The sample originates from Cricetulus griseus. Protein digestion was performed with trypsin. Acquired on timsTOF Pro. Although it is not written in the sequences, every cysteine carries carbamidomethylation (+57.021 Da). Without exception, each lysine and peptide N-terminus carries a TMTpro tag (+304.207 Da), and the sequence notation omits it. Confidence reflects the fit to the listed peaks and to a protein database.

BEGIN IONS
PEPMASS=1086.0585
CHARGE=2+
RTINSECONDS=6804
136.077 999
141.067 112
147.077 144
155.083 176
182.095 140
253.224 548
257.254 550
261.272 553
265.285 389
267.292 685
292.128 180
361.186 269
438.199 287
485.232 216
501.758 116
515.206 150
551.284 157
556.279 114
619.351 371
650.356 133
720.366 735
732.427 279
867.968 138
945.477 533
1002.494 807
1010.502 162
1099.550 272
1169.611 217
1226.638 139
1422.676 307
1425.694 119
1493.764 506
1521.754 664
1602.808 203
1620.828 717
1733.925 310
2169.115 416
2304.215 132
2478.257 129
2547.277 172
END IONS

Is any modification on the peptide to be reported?
None to report.

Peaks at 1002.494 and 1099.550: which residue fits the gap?
With a residue mass of 97.053, proline (P) matches the gap of 97.056.

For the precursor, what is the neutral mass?
With 1.00728 as the proton mass, (m/z − 1.00728) × 2 = 2170.102 Da.

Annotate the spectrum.
147.077: y1+ +Q
438.199: y3+ +YQ
551.284: y4+ +I
650.356: y5+ +V
1169.611: y10+
1226.638: y11+ +G
720.366: b4+
945.477: b6+ +PQ
1002.494: b7+ +G
1099.550: b8+ +P
1422.676: b11+ +PPE
1521.754: b12+ +V
1620.828: b13+ +V
1733.925: b14+ +I
1602.808: b13-H2O+
1493.764: a12+
155.083: int. GP
292.128: int. YQ
136.077: Y immonium

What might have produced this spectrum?
TGPCPQGPPPEVVIYQQ
How sure: almost certain

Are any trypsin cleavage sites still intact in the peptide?
No.

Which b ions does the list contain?
b4, b6, b7, b8, b11, b12, b13 and b14.